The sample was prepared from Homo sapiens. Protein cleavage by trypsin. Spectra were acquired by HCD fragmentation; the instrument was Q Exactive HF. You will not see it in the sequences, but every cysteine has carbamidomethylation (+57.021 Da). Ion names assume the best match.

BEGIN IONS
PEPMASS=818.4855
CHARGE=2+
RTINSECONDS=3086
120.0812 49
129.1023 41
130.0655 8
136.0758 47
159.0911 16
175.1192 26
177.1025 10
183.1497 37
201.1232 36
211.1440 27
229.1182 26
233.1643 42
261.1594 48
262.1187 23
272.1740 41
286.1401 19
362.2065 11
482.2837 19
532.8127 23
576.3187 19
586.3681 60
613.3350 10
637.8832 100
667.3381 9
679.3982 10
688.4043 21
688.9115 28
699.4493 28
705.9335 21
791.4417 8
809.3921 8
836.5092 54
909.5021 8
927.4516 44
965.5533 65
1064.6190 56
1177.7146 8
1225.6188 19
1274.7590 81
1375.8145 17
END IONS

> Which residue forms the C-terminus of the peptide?
R, arginine.

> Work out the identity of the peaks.
y1 175.1192, y5 586.3681, y6 699.4493, y7 836.5092, y8 965.5533, y9 1064.6190, y9^2+ 532.8127, y10 1177.7146, y11 1274.7590, y11^2+ 637.8832, y12 1375.8145, y12^2+ 688.4043, b2 261.1594, b3 362.2065, y12-H2O^2+ 679.3982, a2 233.1643, int(PI-CO) 183.1497, int(VE-CO) 201.1232, int(PI) 211.1440, int(VE) 229.1182, immonium F 120.0812, y12^2+ isotope 688.9115

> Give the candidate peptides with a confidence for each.
  IFTPIVEHLGLQIR - 99%